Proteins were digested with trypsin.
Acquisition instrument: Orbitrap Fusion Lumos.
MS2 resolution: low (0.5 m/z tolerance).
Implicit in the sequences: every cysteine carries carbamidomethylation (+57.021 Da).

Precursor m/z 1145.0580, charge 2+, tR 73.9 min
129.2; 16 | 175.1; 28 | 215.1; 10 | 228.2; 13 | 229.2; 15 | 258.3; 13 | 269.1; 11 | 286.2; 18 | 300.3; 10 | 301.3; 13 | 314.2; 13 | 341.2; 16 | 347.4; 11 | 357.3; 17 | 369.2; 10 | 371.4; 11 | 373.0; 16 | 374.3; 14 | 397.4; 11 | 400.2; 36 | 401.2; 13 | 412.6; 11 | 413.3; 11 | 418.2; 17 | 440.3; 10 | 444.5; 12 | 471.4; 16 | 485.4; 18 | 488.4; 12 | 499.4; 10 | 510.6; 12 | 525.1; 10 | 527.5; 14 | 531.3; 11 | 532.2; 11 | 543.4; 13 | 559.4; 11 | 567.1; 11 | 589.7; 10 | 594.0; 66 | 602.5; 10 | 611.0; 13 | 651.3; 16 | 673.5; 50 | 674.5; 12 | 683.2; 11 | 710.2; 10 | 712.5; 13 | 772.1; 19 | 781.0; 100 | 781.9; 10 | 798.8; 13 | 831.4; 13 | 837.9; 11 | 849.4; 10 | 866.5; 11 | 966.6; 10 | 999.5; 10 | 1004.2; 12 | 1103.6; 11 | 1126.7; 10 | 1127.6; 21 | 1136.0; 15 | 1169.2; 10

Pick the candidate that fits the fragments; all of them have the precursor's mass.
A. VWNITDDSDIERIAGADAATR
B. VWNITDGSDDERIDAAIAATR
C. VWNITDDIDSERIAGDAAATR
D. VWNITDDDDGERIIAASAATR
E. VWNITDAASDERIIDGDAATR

It is B, VWNITDGSDDERIDAAIAATR.

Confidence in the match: very strong
Identified fragments: 175.1 [y1], 286.2 [b2], 400.2 [b3], 401.2 [b3 isotope], 418.2 [y4], 531.3 [y5], 594.0 [y11++], 602.5 [y6], 673.5 [y7], 674.5 [y7 isotope], 781.0 [y15++], 1103.6 [b10], 1136.0 [precursor-H2O++]